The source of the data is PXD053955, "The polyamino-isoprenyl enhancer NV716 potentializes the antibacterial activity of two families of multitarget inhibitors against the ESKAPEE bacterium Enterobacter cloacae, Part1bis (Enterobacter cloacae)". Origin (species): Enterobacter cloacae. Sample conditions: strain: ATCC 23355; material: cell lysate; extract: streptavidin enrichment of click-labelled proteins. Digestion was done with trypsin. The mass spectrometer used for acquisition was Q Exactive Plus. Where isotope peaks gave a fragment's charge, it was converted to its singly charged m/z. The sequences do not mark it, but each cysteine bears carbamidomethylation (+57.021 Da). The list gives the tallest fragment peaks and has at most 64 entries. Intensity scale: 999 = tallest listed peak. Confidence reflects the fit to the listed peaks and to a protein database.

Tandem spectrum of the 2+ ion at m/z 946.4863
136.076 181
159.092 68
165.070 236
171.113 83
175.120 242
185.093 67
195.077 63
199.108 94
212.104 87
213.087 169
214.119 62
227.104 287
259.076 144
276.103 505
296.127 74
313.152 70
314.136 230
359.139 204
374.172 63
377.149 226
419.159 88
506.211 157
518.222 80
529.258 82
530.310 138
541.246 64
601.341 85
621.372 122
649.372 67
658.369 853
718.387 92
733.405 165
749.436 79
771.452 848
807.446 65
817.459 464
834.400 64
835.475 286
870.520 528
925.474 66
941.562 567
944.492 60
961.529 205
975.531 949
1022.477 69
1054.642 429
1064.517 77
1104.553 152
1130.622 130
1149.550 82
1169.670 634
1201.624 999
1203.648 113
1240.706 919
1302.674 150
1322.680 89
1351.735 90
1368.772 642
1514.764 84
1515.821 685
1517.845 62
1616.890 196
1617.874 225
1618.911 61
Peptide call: M(+15.99)QTFQADLAVIGAGGAGLR - 0.99
Molecular formula: C81H134N24O26S
Theoretical neutral mass: 1890.9622 Da
Precursor error: -2.2 ppm
Share of listed intensity explained: 57%
Bonds covered: 13 of 18
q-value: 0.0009
Residues whose order the peaks leave open: M1-Q2, G14-L18
Marked peaks: 175.120 y1 +R; 530.310 y6; 601.341 y7 +A; 658.369 y8 +G; 771.452 y9 +I; 870.520 y10 +V; 941.562 y11 +A; 1054.642 y12 +L; 1169.670 y13 +D; 1240.706 y14 +A; 1368.772 y15 +Q; 1515.821 y16 +F; 1616.890 y17 +T; 276.103 b2 +M(+15.99)Q; 377.149 b3 +T; 1022.477 b9; 1351.735 y15-NH3; 212.104 b2-CH4SO; 259.076 b2-NH3; 313.152 b3-CH4SO; 359.139 b3-H2O; 506.211 b4-H2O; 171.113 internal AV; 1617.874 y17 isotope